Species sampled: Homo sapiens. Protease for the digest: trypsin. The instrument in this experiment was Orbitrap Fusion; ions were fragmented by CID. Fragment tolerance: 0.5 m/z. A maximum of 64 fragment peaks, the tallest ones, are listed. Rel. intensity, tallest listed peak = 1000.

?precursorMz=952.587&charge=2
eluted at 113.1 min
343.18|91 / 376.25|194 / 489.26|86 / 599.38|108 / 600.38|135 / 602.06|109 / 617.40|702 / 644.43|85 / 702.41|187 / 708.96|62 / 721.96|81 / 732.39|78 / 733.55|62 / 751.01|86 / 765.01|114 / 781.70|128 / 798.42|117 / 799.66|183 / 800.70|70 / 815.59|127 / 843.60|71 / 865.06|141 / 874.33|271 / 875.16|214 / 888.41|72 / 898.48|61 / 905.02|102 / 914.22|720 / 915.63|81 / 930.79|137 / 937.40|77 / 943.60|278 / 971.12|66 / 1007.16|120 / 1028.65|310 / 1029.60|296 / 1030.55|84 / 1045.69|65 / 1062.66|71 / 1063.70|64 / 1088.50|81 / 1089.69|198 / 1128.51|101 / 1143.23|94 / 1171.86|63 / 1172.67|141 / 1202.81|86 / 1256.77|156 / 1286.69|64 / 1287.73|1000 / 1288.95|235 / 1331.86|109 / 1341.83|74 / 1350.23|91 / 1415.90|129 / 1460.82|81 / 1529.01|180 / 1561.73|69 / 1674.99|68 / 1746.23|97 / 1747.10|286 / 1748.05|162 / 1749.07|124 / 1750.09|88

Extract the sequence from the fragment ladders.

The 2+ precursor at m/z 952.587 corresponds to a neutral mass of 1903.159 Da.

y ions, from the C-terminus, starting at water plus a proton (19.018):
y1 376.25: +357.23 = K(+229.16)
y2 489.26: +113.01 = L/I
y3 617.40: +128.14 = Q
y4 732.39: +114.99 = D
y5 1089.69: +357.30 = K(+229.16)
y6 1202.81: +113.12 = L/I
y7 1331.86: +129.05 = E
y8 1460.82: +128.96 = E
Final y -> MH+: 443.35 = a gap (could be D + V, or L/I + T, after taking off the terminal +229.16, in either order)

Here is the b series, read from the N-terminus and starting from a proton (1.007):
b1 343.18: +342.17 = L/I with the terminal +229.16
b(n) 702.41: +359.23 = a stretch that the mass alone does not identify
b(n) 815.59: +113.18 = L/I
b(n) 1172.67: +357.08 = K(+229.16)
b(n) 1287.73: +115.06 = D
b(n) 1415.90: +128.17 = Q
b(n) 1529.01: +113.11 = L/I
The last b ion falls 357.15 short of MH+ minus water, which corresponds to K(+229.16)

b 343.18 plus y 1460.82 differs from the neutral mass plus two protons by 101.17 = T

The matching sequence is [TMT6plex]-LTEELK[TMT6plex]DQLK[TMT6plex], which has a calculated mass of 1903.160 Da. These steps cannot tell L from I.

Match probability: 99%
Peak labels:
343.18 → b1
376.25 → y1
489.26 → y2
599.38 → y3-H2O
600.38 → y3-NH3
602.06 → y6++
617.40 → y3
644.43 → b7++
702.41 → b4
721.96 → y8-H2O++
732.39 → y4
765.01 → b9++
781.70 → y9++
815.59 → b5
943.60 → parent-H2O++
1089.69 → y5
1172.67 → b6
1202.81 → y6
1287.73 → b7
1331.86 → y7
1415.90 → b8
1460.82 → y8
1529.01 → b9